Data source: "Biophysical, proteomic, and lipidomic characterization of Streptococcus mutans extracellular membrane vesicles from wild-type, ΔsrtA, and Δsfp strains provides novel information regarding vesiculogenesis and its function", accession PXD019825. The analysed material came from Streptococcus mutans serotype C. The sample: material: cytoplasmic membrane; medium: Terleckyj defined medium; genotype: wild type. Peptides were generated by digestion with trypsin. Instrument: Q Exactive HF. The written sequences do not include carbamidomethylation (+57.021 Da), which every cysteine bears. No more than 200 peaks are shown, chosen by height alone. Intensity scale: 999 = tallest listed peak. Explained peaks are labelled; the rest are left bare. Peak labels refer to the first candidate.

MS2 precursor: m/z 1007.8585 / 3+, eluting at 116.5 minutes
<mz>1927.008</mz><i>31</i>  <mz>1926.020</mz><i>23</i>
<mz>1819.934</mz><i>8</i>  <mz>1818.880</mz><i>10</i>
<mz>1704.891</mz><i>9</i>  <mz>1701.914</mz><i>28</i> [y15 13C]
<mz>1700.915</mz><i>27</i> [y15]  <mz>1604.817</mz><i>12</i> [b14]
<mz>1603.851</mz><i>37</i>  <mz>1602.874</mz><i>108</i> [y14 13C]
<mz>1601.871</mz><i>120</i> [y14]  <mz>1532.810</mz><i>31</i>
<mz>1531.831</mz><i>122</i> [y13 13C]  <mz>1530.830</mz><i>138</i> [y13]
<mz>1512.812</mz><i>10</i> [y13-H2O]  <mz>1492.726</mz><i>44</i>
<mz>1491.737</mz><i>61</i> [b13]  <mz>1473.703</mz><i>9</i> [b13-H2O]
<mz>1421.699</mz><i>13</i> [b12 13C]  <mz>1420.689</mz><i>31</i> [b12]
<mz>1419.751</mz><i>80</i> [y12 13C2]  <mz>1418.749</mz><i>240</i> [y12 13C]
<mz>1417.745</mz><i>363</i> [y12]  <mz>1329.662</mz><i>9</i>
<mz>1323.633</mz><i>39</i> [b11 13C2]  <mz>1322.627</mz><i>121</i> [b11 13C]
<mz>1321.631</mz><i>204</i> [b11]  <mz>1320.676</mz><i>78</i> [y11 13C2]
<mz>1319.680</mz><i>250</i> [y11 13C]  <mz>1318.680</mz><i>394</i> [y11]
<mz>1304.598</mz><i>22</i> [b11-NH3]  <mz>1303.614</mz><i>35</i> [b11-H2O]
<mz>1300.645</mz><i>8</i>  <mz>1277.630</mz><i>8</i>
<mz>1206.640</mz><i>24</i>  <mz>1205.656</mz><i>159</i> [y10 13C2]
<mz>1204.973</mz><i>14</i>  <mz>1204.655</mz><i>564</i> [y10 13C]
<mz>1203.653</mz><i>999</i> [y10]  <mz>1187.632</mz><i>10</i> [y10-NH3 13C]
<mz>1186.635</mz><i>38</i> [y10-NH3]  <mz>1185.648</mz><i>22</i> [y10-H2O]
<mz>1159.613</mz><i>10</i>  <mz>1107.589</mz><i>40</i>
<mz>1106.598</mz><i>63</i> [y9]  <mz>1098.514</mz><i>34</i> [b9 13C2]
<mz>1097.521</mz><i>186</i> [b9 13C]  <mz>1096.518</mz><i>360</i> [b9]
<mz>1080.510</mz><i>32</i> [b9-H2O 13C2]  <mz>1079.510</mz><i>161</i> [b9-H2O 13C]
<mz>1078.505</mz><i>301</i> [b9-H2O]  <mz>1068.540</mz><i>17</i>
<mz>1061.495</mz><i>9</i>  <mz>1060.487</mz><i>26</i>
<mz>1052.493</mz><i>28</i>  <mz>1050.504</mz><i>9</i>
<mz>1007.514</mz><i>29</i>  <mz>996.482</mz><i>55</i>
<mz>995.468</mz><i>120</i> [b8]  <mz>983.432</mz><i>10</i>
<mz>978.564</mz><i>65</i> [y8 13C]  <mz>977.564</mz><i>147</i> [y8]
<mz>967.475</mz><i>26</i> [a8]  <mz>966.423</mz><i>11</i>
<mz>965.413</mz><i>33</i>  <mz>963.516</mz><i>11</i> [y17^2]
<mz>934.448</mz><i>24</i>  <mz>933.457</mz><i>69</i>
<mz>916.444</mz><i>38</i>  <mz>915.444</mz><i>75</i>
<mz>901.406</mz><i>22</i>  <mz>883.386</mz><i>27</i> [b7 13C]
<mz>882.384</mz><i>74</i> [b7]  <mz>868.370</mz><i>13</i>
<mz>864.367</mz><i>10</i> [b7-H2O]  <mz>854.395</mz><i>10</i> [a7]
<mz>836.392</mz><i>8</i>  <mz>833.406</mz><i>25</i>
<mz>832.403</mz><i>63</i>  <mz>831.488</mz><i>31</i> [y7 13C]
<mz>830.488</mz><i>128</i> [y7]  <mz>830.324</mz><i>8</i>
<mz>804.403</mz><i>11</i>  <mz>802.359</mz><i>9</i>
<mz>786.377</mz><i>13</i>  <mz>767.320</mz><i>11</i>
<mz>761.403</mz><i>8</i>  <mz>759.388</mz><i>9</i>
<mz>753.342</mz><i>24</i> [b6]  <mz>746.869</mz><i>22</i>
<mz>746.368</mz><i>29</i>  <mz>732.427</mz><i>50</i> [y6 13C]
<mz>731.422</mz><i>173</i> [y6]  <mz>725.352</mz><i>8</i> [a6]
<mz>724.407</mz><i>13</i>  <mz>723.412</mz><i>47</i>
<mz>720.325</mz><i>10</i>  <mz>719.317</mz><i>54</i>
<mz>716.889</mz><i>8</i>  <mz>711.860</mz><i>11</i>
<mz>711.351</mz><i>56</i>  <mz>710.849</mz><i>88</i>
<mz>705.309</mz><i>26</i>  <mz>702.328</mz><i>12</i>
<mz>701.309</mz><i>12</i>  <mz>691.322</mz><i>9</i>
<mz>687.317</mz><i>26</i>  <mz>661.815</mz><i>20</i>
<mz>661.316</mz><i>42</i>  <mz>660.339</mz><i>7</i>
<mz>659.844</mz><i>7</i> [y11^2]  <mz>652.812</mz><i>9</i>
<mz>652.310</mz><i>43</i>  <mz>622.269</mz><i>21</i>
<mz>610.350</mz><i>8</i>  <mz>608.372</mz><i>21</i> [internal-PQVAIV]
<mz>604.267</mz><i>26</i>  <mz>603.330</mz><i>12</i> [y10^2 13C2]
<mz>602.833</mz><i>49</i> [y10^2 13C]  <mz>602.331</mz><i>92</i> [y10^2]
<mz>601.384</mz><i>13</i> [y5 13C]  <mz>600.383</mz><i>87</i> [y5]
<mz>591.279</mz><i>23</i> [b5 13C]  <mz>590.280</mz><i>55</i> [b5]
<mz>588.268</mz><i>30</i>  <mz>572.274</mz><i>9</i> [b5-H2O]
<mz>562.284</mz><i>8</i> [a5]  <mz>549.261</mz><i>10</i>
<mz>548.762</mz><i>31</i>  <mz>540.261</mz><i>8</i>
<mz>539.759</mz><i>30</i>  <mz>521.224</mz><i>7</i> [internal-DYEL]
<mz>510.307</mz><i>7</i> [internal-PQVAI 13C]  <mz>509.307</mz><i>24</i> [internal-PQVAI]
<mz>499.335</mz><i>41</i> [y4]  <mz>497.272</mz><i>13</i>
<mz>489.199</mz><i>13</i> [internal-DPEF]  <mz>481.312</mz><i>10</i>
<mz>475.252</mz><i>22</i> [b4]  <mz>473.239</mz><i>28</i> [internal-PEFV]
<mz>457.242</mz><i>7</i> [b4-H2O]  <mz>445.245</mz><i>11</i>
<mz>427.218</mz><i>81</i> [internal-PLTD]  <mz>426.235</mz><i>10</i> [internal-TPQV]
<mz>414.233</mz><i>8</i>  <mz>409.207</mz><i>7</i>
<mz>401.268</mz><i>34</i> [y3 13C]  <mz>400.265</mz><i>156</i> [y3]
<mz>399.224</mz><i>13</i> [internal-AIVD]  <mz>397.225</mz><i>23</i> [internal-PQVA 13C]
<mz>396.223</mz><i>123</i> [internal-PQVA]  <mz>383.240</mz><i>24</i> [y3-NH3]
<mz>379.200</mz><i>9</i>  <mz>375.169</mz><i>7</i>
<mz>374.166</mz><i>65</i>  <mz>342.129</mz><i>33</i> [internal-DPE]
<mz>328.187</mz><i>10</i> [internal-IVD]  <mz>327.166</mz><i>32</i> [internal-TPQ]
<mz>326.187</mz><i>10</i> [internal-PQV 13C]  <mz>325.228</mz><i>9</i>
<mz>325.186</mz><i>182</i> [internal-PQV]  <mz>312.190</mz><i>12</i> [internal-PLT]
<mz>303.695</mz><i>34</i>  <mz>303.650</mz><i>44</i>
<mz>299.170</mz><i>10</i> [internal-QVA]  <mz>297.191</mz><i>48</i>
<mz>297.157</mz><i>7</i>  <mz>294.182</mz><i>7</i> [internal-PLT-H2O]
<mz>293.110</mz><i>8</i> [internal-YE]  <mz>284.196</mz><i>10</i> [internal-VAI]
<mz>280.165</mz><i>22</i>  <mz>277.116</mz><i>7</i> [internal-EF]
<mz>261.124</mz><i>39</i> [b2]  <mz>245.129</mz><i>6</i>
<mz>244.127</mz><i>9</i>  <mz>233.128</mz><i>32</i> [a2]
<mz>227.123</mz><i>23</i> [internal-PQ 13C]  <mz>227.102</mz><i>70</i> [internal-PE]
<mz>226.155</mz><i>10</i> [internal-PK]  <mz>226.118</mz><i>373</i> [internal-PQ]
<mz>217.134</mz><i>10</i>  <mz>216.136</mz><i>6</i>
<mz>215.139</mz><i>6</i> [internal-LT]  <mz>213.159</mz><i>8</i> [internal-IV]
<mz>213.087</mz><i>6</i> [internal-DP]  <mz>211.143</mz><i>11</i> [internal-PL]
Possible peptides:
* YPLTDYELTPQVAIVDPEFVMTVPKR (prob. 85%)
* PYLTDYELTPQVAIVDPEFVMTVPKR (prob. 15%)
PTMs: none
Formula: C140H217N31O41S
Protein: Aldehyde-alcohol dehydrogenase (adhE, A0AAX1K2M4)
Species: Streptococcus mutans
Measured neutral mass: 3020.554 Da
Order taken from the database: Y1-P2, L3-T4, P10-Q11, P24-R26